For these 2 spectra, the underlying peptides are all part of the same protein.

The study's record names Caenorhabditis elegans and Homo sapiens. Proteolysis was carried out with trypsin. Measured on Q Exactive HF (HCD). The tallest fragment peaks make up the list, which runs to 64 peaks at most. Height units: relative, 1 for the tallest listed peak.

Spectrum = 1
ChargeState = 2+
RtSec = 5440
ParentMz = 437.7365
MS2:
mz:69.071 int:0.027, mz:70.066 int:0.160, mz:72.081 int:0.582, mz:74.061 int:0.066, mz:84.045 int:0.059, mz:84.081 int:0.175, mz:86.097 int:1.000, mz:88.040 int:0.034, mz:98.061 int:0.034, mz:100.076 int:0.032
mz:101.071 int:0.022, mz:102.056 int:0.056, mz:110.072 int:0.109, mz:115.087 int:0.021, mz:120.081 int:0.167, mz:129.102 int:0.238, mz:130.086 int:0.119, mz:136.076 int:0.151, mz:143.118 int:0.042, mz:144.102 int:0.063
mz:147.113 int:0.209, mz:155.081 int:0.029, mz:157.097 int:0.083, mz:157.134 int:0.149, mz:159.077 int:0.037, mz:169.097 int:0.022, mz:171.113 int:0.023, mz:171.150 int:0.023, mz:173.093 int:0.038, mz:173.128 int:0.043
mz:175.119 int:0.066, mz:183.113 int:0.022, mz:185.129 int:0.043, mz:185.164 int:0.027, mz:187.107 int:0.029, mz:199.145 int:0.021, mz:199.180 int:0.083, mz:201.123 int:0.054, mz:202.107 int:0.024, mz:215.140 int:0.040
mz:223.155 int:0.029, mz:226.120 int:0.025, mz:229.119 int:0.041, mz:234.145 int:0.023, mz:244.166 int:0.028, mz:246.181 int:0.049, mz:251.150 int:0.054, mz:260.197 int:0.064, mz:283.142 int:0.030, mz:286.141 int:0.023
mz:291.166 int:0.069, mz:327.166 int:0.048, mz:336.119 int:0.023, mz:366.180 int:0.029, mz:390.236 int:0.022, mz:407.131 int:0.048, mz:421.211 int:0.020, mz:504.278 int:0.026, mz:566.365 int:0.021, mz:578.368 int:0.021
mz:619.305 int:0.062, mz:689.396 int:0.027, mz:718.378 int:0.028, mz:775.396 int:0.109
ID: VGVDNVGSK
Estimated confidence: high
Ions assigned: 72.081 imm. V, 84.081 imm. K-NH3, 88.040 imm. D, 129.102 a2, 130.086 y1-NH3, 147.113 y1, 157.097 b2, 187.107 y4-NH3(2+), 234.145 y2, 291.166 y3, 390.236 y4, 504.278 y5, 619.305 y6, 718.378 y7, 775.396 y8

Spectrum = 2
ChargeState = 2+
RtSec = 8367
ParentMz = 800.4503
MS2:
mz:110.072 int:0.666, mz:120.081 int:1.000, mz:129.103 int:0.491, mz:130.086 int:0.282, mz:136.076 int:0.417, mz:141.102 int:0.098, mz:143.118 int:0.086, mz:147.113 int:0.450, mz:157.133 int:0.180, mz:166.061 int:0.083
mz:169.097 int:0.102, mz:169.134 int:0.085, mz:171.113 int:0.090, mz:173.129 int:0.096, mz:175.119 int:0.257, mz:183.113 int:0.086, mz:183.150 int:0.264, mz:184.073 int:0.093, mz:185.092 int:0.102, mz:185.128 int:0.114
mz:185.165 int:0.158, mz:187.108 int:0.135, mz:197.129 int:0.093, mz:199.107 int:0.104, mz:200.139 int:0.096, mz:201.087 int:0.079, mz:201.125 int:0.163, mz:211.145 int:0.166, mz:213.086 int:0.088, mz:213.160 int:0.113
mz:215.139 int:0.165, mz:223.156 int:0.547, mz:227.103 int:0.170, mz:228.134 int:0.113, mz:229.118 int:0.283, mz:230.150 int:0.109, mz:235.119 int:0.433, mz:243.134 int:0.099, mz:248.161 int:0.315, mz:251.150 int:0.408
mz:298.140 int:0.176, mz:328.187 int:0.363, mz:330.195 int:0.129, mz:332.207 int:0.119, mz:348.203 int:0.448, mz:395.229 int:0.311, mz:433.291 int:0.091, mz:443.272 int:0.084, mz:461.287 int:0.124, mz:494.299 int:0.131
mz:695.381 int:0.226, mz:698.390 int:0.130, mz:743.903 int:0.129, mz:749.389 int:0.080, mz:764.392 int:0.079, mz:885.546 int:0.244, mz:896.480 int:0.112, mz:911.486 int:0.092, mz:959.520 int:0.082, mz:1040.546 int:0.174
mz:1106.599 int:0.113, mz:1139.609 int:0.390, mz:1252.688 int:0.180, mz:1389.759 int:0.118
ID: LPHIVENVGFVFTK
Estimated confidence: high
Ions assigned: 110.072 imm. H, 120.081 imm. F, 129.103 y1-H2O, 130.086 y1-NH3, 147.113 y1, 183.150 a2, 185.165 int IV-CO, 201.125 int VE-CO, 211.145 b2, 213.160 int IV, 223.156 int HI-CO, 229.118 int VE, 230.150 y2-H2O, 235.119 int PH, 248.161 y2, 251.150 int HI, 330.195 b3-H2O, 348.203 b3, 395.229 y3, 433.291 a4, 443.272 b4-H2O, 461.287 b4, 494.299 y4, 695.381 y12(2+), 698.390 y6, 743.903 y13(2+), 911.486 y8, 959.520 b9, 1040.546 y9, 1106.599 b10, 1139.609 y10, 1252.688 y11, 1389.759 y12

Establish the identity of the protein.
Large ribosomal subunit protein uL10 (rplp-0, Q93572, Caenorhabditis elegans).

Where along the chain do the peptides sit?
VGVDNVGSK (30-38), LPHIVENVGFVFTK (79-92).

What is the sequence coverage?
23 of 312 residues, which is 7%.